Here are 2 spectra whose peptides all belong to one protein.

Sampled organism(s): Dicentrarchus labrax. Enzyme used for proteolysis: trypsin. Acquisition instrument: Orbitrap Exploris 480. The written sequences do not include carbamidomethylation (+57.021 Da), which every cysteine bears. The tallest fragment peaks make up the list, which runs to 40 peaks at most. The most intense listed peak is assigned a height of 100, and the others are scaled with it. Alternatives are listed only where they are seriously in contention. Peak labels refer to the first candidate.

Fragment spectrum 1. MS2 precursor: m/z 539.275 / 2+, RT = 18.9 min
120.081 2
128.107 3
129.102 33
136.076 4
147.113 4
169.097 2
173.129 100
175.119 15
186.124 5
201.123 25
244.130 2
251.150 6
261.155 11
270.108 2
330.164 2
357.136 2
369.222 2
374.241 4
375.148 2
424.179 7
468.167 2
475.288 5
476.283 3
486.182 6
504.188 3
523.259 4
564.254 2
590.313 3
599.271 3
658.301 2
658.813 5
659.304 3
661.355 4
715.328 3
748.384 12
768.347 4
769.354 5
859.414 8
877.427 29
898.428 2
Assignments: {"129.102": "y1-H2O+", "147.113": "y1+", "173.129": "a2+", "201.123": "b2+", "244.130": "y2-NH3+", "261.155": "y2+", "330.164": "b3+", "374.241": "y3+", "375.148": "internal-SAN[Deamidated]T", "475.288": "y4+", "590.313": "y5+", "661.355": "y6+", "748.384": "y7+", "859.414": "y8-H2O+", "877.427": "y8+"}
Call: TVESAN[Deamidated]TINK (0.99)

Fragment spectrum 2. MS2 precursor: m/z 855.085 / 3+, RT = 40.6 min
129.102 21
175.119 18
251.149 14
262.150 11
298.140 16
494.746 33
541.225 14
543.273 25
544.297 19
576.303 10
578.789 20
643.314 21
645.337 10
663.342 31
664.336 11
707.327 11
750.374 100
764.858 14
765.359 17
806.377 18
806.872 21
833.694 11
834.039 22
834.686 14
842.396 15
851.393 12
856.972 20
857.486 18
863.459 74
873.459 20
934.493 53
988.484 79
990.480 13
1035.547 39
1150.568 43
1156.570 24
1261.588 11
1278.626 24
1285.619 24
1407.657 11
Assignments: {"175.119": "y1+", "251.149": "b2+", "262.150": "y2+", "298.140": "internal-PAE", "494.746": "b9++", "541.225": "internal-PAEQD", "543.273": "b10++", "544.297": "b5+", "576.303": "y5+", "578.789": "b11++", "643.314": "b12++", "645.337": "b6+", "663.342": "y6+", "750.374": "y7+", "764.858": "b14++", "765.359": "b14++ isotope", "806.377": "b15-H2O++", "806.872": "b15-NH3++", "842.396": "b16-NH3++", "863.459": "y8+", "873.459": "b8+", "934.493": "y9+", "988.484": "b9+", "1035.547": "y10+", "1150.568": "y11+", "1156.570": "b11+", "1261.588": "y12-NH3+", "1278.626": "y12+", "1285.619": "b12+", "1407.657": "y13+"}
Call: HIGHVTVEDPAEQDTALSSNSISR (0.99)

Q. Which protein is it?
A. Thyroxine-binding globulin (LOC127375470, A0A8P4KNY5).

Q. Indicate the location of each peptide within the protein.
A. HIGHVTVEDPAEQDTALSSNSISR (23-46), TVESANTINK (172-181).

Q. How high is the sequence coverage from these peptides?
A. 8% of the sequence (34 out of 415 residues).